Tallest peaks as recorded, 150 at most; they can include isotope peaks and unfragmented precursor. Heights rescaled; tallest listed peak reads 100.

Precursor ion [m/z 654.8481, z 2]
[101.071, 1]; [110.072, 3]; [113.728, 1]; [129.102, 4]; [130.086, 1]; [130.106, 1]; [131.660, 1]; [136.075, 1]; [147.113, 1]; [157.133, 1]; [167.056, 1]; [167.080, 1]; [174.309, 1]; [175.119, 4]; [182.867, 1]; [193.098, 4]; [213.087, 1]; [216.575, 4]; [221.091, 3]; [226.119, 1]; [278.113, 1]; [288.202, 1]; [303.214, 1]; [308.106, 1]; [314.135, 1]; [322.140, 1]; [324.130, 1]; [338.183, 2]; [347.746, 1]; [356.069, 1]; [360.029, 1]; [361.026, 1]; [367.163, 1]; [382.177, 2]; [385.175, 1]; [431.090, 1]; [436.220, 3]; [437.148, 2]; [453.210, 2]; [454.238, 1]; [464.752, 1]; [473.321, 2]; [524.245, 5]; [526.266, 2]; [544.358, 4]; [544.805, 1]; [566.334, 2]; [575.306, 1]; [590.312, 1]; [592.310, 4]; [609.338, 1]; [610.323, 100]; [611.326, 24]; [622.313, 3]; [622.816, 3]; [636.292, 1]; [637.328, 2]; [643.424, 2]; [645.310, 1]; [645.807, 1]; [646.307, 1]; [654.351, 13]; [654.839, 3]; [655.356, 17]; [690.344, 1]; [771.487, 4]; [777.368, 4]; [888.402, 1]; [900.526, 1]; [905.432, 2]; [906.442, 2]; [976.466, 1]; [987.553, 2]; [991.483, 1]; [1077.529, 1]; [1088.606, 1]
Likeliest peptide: GYTSEQVAAVKR
Chance of being right: 0.99
Also possible: nothing close
PTMs: none | Chemical formula: C56H93N17O19 | Calculated mass: 1307.6834 Da | Mass error: -1.3 ppm | Backbone bonds with an ion: 9 of 11 | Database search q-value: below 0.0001 | From protein: DnaJ homolog subfamily B member 12 (Dnajb12, Q9QYI4) | Species: Mus musculus | Precursor neutral mass: 1307.682 Da | Order not fixed by the main ion series: G1-Y2, A9-V10
Explained peaks:
175.12  y(1)
544.36  y(5)
771.49  y(7)
193.10  a(2)
221.09  b(2)
987.55  y(9)
643.42  y(6)
473.32  y(4)
900.53  y(8)
1088.61  y(10)
136.08  imm Y
322.14  b(3)
101.07  imm Q
303.21  y(2)
544.81  y(10)(2+)

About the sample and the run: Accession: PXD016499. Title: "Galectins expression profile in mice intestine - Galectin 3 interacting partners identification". Derived from Mus musculus. Sample details: strain: C57BL/6; material: jejunum enterocytes. The digest was prepared with trypsin. Peptides were fragmented with HCD.